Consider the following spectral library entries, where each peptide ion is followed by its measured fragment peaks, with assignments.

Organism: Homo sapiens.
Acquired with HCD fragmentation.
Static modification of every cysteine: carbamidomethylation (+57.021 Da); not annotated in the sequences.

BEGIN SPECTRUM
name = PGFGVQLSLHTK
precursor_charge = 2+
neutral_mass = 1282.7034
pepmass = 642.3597
        mz  intensity      label
--------------------------------
   110.072       0.07 H immonium
   120.081       0.10 F immonium
   127.087       0.05        a2+
   129.102       0.05    y1-H2O+
   130.086       0.02    y1-NH3+
   133.086       0.05
   147.113       0.05        y1+
   155.082       0.32        b2+
   201.123       0.01 internal LS
   205.097       0.02 internal GF
   213.992       0.03
   230.150       0.02    y2-H2O+
   239.113       0.03 internal HT
   248.160       0.16        y2+
   255.019       0.06
   256.002       0.09
   262.117       0.03 internal GFG
   265.998       0.02
   270.018       0.03
   273.030       0.05
   274.014       0.12
   274.154       0.03        a3+
   279.019       0.02
   283.014       0.02
   284.009       0.45
   285.156       0.02 internal GVQ
   297.029       0.14
   298.012       0.06
   302.149       0.15        b3+
   315.040       1.00
   331.176       0.07        a4+
   333.190       0.03
   338.183       0.02 internal SLH
   359.171       0.18        b4+
   367.208       0.07    y3-H2O+
   385.220       0.16        y3+
   394.940       0.02
   430.245       0.18        a5+
   453.977       0.08
   455.969       0.04
   458.240       0.14        b5+
   465.962       0.04
   470.205       0.03
   471.988       0.47
   479.966       0.09
   483.012       0.04
   483.985       0.03
   496.993       0.36
   497.980       0.06
   498.304       0.04        y4+
   504.785       0.03
   507.970       0.29
   508.988       0.04
   509.991       0.04
   510.999       0.06
   518.781       0.06      b10++
   520.995       0.15
   521.979       0.05
   529.010       0.05
   538.010       0.03
   539.004       0.20
   541.279       0.01
   560.301       0.02  b11-H2O++
   565.322       0.09      y10++
   567.328       0.04    y5-H2O+
   569.308       0.07      b11++
   578.310       0.03
   584.824       0.02  y11-H2O++
   585.335       0.18        y5+
   586.302       0.06        b6+
   593.830       0.07      y11++
   624.343       0.04
   633.354       0.27 precursor-H2O++
   671.385       0.02
   680.406       0.04    y6-H2O+
   681.386       0.01    y6-NH3+
   689.374       0.02
   698.418       0.17        y6+
   699.399       0.08
   760.412       0.03
   768.399       0.02    b8-H2O+
   786.414       0.03        b8+
   791.442       0.02
   808.466       0.09    y7-H2O+
   809.453       0.14    y7-NH3+
   826.477       0.23        y7+
   881.488       0.03    b9-H2O+
   882.484       0.03
   899.494       0.04        b9+
   907.533       0.01    y8-H2O+
   925.545       0.08        y8+
   964.554       0.04    y9-H2O+
   982.568       0.26        y9+
  1036.557       0.08       b10+
  1037.547       0.04
  1040.551       0.02
  1129.638       0.12       y10+
  1168.650       0.03   y11-H2O+
  1186.660       0.18       y11+
  1188.645       0.01
END SPECTRUM
Confidence in the match: 0.99